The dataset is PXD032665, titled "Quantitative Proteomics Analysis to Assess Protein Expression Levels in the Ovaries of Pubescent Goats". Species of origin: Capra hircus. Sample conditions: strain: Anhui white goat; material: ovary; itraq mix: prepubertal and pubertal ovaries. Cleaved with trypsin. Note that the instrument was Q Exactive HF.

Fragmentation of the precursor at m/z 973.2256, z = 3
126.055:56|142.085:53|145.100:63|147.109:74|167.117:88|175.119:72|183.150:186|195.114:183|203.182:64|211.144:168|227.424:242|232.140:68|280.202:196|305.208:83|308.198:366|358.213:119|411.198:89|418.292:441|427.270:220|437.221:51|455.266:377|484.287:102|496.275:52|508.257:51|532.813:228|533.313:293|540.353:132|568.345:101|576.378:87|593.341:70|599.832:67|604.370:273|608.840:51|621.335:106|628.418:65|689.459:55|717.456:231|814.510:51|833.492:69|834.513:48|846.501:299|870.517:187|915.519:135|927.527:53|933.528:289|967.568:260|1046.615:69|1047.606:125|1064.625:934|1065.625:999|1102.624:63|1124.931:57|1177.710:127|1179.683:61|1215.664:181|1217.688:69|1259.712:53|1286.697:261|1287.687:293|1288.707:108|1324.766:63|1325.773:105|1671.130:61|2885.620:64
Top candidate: (itraq8)-LWLESPAGGAPPIFLPPGGQALVLGR (0.99)
Share of listed intensity explained: 76%
Protein: Bifunctional polynucleotide phosphatase/kinase (PNKP, A0A8C2S4J5)
Organism: Capra hircus
Neutral mass: 2916.655 Da
Annotation: 175.119 y(1) | 232.140 y(2) | 628.418 y(6) | 870.517 y(9) | 967.568 y(10) | 484.287 y(10) 2+ | 1064.625 y(11) | 532.813 y(11) 2+ | 1177.710 y(12) | 1324.766 y(13) | 418.292 b(1) | 604.370 b(2) | 717.456 b(3) | 846.501 b(4) | 933.528 b(5) | 1215.664 b(9) | 1286.697 b(10) | 427.270 y(4)-NH3 | 540.353 y(5)-NH3 | 1047.606 y(11)-NH3 | 915.519 b(5)-H2O | 576.378 a(2) | 689.459 a(3) | 167.117 internal PP-CO | 183.150 internal PI-CO | 195.114 internal PP | 211.144 internal PI | 308.198 internal PPI | 358.213 internal PIF | 411.198 internal PGGQA | 455.266 internal PPIF | 568.345 internal PPIFL | 533.313 y(11) 2+ 13C | 1065.625 y(11) 13C